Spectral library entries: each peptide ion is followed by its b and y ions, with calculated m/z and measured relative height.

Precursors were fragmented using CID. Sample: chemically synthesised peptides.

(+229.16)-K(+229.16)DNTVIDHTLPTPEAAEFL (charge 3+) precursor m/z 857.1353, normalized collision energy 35
279.170; 3 y2
351.731; 7 b2^2
622.866; 24 b7^2
691.396; 17 b8^2
741.919; 28 b9^2
776.383; 31 y7
777.396; 17 y14^2
798.461; 100 b10^2
897.512; 34 b12^2
974.483; 17 y9
1010.559; 21 b14^2
1046.078; 24 b15^2
1081.597; 31 b16^2
1146.118; 76 b17^2
1219.652; 3 b18^2
1244.725; 7 b7

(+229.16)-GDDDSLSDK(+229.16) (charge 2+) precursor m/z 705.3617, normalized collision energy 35
287.192; 3 b1
346.213; 1 y4^2
376.276; 95 y1
402.219; 25 b2
447.243; 2 y6^2
491.303; 9 y2
504.756; 3 y7^2
517.246; 65 b3
562.269; 4 y8^2
578.335; 19 y3
632.273; 100 b4
719.305; 9 b5
778.451; 85 y5
832.389; 10 b6
893.478; 52 y6
919.421; 7 b7
1008.505; 21 y7
1034.448; 93 b8
1123.532; 3 y8

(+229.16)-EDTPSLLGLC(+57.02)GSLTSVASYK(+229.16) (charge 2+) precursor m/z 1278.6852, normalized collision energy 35
359.213; 3 b1
376.276; 18 y1
474.240; 78 b2
539.339; 21 y2
575.287; 38 b3
621.351; 2 y10^2
626.371; 42 y3
672.340; 5 b4
697.408; 56 y4
701.366; 3 y11^2
757.908; 2 y12^2
759.372; 32 b5
786.419; 5 y13^2
796.477; 24 y5
842.961; 8 y14^2
872.456; 66 b6
883.509; 43 y6
899.503; 4 y15^2
984.556; 46 y7
985.540; 95 b7
991.545; 16 y17^2
1042.069; 6 y18^2
1042.562; 53 b8
1097.640; 26 y8
1099.582; 8 y19^2
1155.646; 61 b9
1184.672; 31 y9
1241.694; 61 y10
1315.677; 22 b10
1372.698; 16 b11
1401.724; 64 y11
1459.730; 18 b12
1514.809; 24 y12
1571.830; 100 y13
1572.814; 86 b13
1673.862; 13 b14
1684.914; 40 y14
1760.894; 12 b15
1797.998; 12 y15
1859.962; 16 b16
1885.030; 6 y16
1930.999; 13 b17
1982.083; 35 y17

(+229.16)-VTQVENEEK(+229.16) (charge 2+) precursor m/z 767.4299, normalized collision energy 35
329.239; 40 b1
374.706; 1 y4^2
376.276; 55 y1
430.286; 30 b2
488.761; 2 y6^2
505.318; 64 y2
558.345; 34 b3
603.314; 7 y8^2
634.361; 34 y3
657.413; 52 b4
748.404; 56 y4
786.456; 37 b5
877.446; 76 y5
900.499; 30 b6
976.515; 39 y6
1029.541; 49 b7
1104.573; 17 y7
1158.584; 46 b8
1205.621; 100 y8

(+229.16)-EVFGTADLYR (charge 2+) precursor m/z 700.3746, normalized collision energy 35
338.182; 2 y2
359.213; 19 b1
451.266; 70 y3
458.281; 20 b2
471.738; 1 y8^2
521.272; 1 y9^2
566.293; 4 y4
605.350; 12 b3
637.330; 5 y5
662.371; 8 b4
738.378; 2 y6
763.419; 5 b5
795.400; 12 y7
834.456; 5 b6
942.468; 34 y8
949.483; 100 b7
1041.536; 14 y9
1062.567; 17 b8
1225.630; 15 b9

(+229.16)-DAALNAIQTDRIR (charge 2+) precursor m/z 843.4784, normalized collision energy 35
288.203; 3 y2
345.197; 7 b1
416.234; 2 b2
444.304; 16 y3
487.271; 4 b3
559.331; 2 y4
600.355; 4 b4
635.865; 2 y11^2
660.379; 1 y5
671.383; 100 y12^2
699.881; 3 b11^2
714.398; 5 b5
756.423; 8 b12^2
785.435; 7 b6
788.437; 4 y6
898.520; 6 b7
972.559; 2 y8
1026.578; 3 b8
1086.601; 1 y9
1242.653; 23 b10
1341.760; 3 y12
1398.754; 3 b11
1511.838; 7 b12

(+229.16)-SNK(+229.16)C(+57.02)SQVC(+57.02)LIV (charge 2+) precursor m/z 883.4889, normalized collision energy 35
518.286; 1 b5^2
582.316; 10 b6^2
631.850; 13 b7^2
711.865; 79 b8^2
768.407; 79 b9^2
788.503; 1 b3
824.949; 100 b10^2
1163.624; 3 b6
1262.693; 5 b7

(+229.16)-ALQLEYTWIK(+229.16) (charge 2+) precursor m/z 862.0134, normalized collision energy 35
301.207; 28 b1
376.276; 73 y1
414.291; 38 b2
489.360; 41 y2
542.350; 78 b3
655.434; 44 b4
675.439; 51 y3
711.913; 2 y9^2
776.487; 55 y4
784.477; 100 b5
939.550; 71 y5
947.540; 44 b6
1048.588; 46 b7
1068.593; 56 y6
1181.677; 45 y7
1234.667; 16 b8
1309.735; 24 y8
1347.751; 30 b9
1422.819; 19 y9

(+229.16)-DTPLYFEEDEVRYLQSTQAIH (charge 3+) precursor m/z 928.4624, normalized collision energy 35
345.197; 4 b1
446.245; 3 b2
569.304; 1 y5
656.336; 9 y6
658.359; 2 y11^2
722.881; 3 y12^2
780.394; 3 y13^2
784.395; 2 y7
819.445; 11 b5
844.916; 1 y14^2
862.422; 20 b12^2
897.479; 1 y8
943.954; 9 b13^2
966.513; 5 b6
1000.496; 21 b14^2
1060.542; 2 y9
1064.525; 26 b15^2
1095.556; 6 b7
1108.042; 13 b16^2
1158.565; 8 b17^2
1216.643; 1 y10
1220.095; 4 y20^2
1222.595; 21 b18^2
1224.599; 5 b8
1258.113; 52 b19^2
1314.655; 65 b20^2
1315.712; 100 y11
1339.625; 10 b9
1468.668; 5 b10
1567.737; 1 b11

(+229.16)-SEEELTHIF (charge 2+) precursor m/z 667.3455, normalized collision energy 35
279.170; 1 y2
416.229; 4 y3
446.245; 1 b2
517.277; 2 y4
528.264; 100 b7^2
575.287; 4 b3
584.806; 90 b8^2
630.361; 2 y5
704.330; 6 b4
817.414; 10 b5
918.462; 32 b6
1055.521; 5 b7

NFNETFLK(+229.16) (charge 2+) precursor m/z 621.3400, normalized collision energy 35
262.119; 13 b2
376.276; 86 y1
489.360; 100 y2
490.784; 28 y6^2
505.204; 24 b4
564.319; 9 y7^2
606.252; 24 b5
636.428; 49 y3
737.476; 62 y4
753.320; 29 b6
866.404; 40 b7
980.561; 24 y6